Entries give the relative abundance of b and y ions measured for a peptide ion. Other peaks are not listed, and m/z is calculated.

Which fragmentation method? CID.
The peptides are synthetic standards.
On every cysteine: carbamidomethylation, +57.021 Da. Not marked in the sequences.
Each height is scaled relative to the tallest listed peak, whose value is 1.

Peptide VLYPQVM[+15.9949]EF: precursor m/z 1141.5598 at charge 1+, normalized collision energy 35
376.223 0.01 = b3
442.164 0.02 = y3
541.233 0.04 = y4
601.334 0.12 = b5
669.291 0.01 = y5
700.403 0.14 = b6
766.344 1.00 = y6
847.438 0.07 = b7
929.407 0.32 = y7
976.481 0.13 = b8

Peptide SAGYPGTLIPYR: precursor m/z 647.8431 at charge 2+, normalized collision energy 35
216.098 0.04 = b3
379.161 0.18 = b4
435.235 0.34 = y3
458.766 0.19 = y8++
476.214 0.01 = b5
540.298 0.03 = y9++
548.319 0.09 = y4
568.809 0.04 = y10++
634.283 0.02 = b7
661.403 0.03 = y5
747.367 0.05 = b8
762.451 0.01 = y6
819.472 0.03 = y7
860.451 0.21 = b9
916.525 1.00 = y8
1136.610 0.02 = y10

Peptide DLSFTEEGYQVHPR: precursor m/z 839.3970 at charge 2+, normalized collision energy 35
272.172 0.53 = y2
316.150 0.05 = b3
409.231 0.70 = y3
428.725 0.02 = y7++
463.219 0.01 = b4
493.246 0.03 = y8++
508.299 0.30 = y4
557.767 0.03 = y9++
564.266 0.06 = b5
608.291 0.19 = y10++
636.358 0.47 = y5
681.826 0.37 = y11++
693.309 0.07 = b6
703.815 0.01 = b12++
725.341 0.76 = y12++
781.884 0.50 = y13++
799.421 0.29 = y6
822.352 0.19 = b7
856.442 1.00 = y7
879.373 0.07 = b8
985.485 0.69 = y8
1042.436 0.13 = b9
1114.528 0.50 = y9
1170.495 0.10 = b10
1215.575 0.52 = y10
1269.563 0.26 = b11
1362.644 0.09 = y11
1406.622 0.85 = b12
1449.676 0.06 = y12
1503.675 0.03 = b13

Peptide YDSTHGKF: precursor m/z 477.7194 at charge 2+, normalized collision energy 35
166.086 0.35 = y1
244.634 0.09 = y4++
279.098 0.59 = b2
294.181 0.10 = y2
295.158 0.02 = y5++
338.674 0.58 = y6++
351.203 0.33 = y3
366.130 0.14 = b3
395.180 0.76 = b7++
396.188 0.38 = y7++
467.177 0.04 = b4
488.262 0.24 = y4
589.309 0.20 = y5
604.236 0.34 = b5
661.258 0.13 = b6
676.341 1.00 = y6
789.353 0.44 = b7
791.368 0.34 = y7

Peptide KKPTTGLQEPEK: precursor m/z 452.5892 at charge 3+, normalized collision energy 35
129.102 0.03 = b2++
147.113 0.06 = y1
257.197 0.03 = b2
276.155 0.04 = y2
278.676 0.03 = b5++
307.187 0.21 = b6++
315.658 0.15 = y5++
363.729 0.35 = b7++
372.200 0.18 = y6++
373.208 0.48 = y3
400.711 0.08 = y7++
427.758 0.23 = b8++
492.280 0.21 = b9++
502.251 0.42 = y4
540.806 0.03 = b10++
550.285 0.24 = y10++
556.345 0.07 = b5
605.327 0.30 = b11++
613.367 0.28 = b6
614.333 0.35 = y11++
630.309 1.00 = y5
726.451 0.06 = b7
743.393 0.11 = y6
800.415 0.20 = y7
901.463 0.01 = y8

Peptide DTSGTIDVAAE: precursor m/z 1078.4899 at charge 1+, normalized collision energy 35
462.183 0.02 = b5
504.230 0.03 = y5
575.267 0.09 = b6
617.314 0.04 = y6
690.294 0.11 = b7
718.362 0.02 = y7
775.383 0.04 = y8
789.362 0.93 = b8
860.400 0.96 = b9
862.415 0.11 = y9
931.437 1.00 = b10
963.463 0.03 = y10

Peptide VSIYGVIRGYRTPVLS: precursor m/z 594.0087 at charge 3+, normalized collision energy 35
187.108 0.03 = b2
219.134 0.03 = y2
300.192 0.02 = b3
444.769 0.03 = b8++
463.255 0.03 = b4
516.303 0.02 = y5
520.277 0.02 = b5
524.799 0.03 = y9++
554.811 0.05 = b10++
581.341 0.09 = y10++
630.875 0.04 = y11++
659.385 0.22 = y12++
672.404 0.02 = y6
683.385 0.03 = b12++
732.429 0.08 = b7
740.917 0.65 = y13++
781.446 0.73 = b14++
797.459 0.84 = y14++
837.988 1.00 = b15++
840.975 0.37 = y15++
892.489 0.04 = y8

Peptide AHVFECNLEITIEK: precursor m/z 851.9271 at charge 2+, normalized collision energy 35
276.155 0.06 = y2
308.172 0.33 = b3
389.239 0.06 = y3
455.240 0.11 = b4
490.287 0.21 = y4
550.745 0.01 = b9++
584.283 0.19 = b5
603.371 0.16 = y5
607.287 0.03 = b10++
657.811 0.03 = b11++
714.353 0.02 = b12++
732.414 0.14 = y6
744.313 0.05 = b6
747.879 0.05 = y12++
778.874 0.05 = b13++
816.409 0.22 = y13++
845.498 0.02 = y7
858.356 0.01 = b7
959.541 0.10 = y8
971.440 0.12 = b8
1100.483 0.22 = b9
1119.571 0.43 = y9
1213.567 0.31 = b10
1248.614 0.44 = y10
1314.615 0.11 = b11
1395.682 1.00 = y11
1427.699 0.09 = b12
1494.751 0.72 = y12
1556.741 0.07 = b13

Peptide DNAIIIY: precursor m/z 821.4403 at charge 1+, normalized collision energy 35
301.114 0.13 = b3
408.249 0.04 = y3
414.198 0.34 = b4
521.333 0.01 = y4
527.282 0.84 = b5
640.366 1.00 = b6

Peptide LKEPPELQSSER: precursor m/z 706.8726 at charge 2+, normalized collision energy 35
242.186 0.10 = b2
371.229 0.29 = b3
391.194 0.01 = y3
468.282 0.01 = b4
473.235 0.05 = y8++
478.226 0.06 = y4
521.762 0.97 = y9++
606.284 0.06 = y5
650.331 0.05 = y11++
694.377 0.02 = b6
719.368 0.06 = y6
807.461 0.01 = b7
848.411 0.02 = y7
935.520 0.02 = b8
945.464 0.11 = y8
1042.516 1.00 = y9
1171.559 0.33 = y10
1238.626 0.02 = b11

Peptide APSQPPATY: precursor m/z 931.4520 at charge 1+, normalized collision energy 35
384.188 0.01 = b4
451.219 0.02 = y4
481.241 0.02 = b5
548.271 1.00 = y5
649.330 0.06 = b7
676.330 0.02 = y6
750.378 0.16 = b8
763.362 0.03 = y7
860.415 0.03 = y8

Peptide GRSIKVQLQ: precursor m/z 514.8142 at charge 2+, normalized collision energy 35
147.076 0.06 = y1
214.130 0.09 = b2
260.160 0.37 = y2
271.674 0.07 = b5++
301.162 0.03 = b3
321.208 0.09 = b6++
385.238 0.11 = b7++
388.219 0.10 = y3
414.246 0.37 = b4
441.780 1.00 = b8++
486.303 0.02 = y8++
487.287 0.09 = y4
542.341 0.38 = b5
615.382 0.09 = y5
641.409 0.41 = b6
728.466 0.03 = y6
769.468 0.59 = b7
815.499 0.07 = y7
882.552 0.27 = b8